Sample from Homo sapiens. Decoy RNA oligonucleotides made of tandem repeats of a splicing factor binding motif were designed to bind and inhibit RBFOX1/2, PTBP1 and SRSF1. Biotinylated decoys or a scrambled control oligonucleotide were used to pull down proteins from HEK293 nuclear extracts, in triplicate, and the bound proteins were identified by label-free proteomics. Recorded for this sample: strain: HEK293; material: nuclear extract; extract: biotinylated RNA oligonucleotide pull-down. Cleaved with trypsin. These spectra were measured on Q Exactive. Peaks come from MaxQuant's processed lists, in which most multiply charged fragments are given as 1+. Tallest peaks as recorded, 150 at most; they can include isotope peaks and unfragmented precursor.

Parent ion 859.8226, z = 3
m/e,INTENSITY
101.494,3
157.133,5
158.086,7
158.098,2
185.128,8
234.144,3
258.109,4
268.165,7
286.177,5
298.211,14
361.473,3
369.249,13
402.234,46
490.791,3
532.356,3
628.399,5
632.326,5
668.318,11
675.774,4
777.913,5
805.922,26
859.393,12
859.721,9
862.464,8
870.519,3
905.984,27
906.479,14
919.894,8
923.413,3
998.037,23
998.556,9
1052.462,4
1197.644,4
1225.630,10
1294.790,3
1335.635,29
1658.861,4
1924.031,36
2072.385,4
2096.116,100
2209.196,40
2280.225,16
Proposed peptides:
- IALALTAISLGTARPPPSMSAAGLAAR: very likely, 90%
PTMs: none
Calculated monoisotopic mass: 2576.4472 Da
Precursor error: -0.5 ppm
Explained intensity: 64%
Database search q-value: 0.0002
Organism: Homo sapiens
Order not fixed by the main ion series: I1-A2, G11-R14, P15-R27
What each peak is: a2 at 157.133; b2 at 185.128; internal ALT-H2O at 268.165; internal ALT at 286.177; b3 at 298.211; b4 at 369.249; y17++ at 805.922; y18++ at 862.464; y19++ at 905.984; y19++ M+1 at 906.479; y21++ at 998.037; y13 at 1225.630; y20 at 1924.031; y22 at 2096.116; y23 at 2209.196; y24 at 2280.225